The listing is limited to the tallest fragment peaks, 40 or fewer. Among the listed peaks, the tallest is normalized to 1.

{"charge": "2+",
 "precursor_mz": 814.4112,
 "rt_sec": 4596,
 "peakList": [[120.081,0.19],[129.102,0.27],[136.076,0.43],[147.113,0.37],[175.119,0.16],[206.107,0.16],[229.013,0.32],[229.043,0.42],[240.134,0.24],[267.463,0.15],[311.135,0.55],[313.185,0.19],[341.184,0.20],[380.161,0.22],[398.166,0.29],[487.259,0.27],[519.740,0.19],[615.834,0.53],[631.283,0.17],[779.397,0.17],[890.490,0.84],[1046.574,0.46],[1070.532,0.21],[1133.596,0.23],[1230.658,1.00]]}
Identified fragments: 147.113 = y1 +K | 890.490 = y8 | 1046.574 = y10 +GV | 1133.596 = y11 +S | 1230.658 = y12 +P | 615.834 = y12++ | 311.135 = b3 +[Gln->pyro-Glu]-QAQ | 398.166 = b4 +S | 129.102 = y1-H2O | 380.161 = b4-H2O | 341.184 = int PSGV
Peptide: [Gln->pyro-Glu]-QAQSPSGVSSEVEVLK
Confidence in the match: 0.90
PTMs: cyclisation to pyroglutamate on the N-terminus
Error: -1.4 ppm
Cleavages seen: 6 of 15
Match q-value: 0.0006
Residues the ladder does not order: Q1-Q3, G7-V8, S9-L15

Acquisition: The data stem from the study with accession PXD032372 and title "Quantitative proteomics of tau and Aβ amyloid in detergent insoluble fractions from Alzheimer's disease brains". Organism of origin: Homo sapiens. 1% sarkosyl extraction of frontal cortex, 100,000g pellet, trypsin or Lys-N digestion, stable isotope labelled standards, label-free LC-MS/MS on Orbitrap. Conditions of this sample: material: frontal cortex; clinical group: Alzheimer's disease. The peptides result from digestion with trypsin. The instrument in this experiment was Orbitrap Eclipse; ions were fragmented by HCD.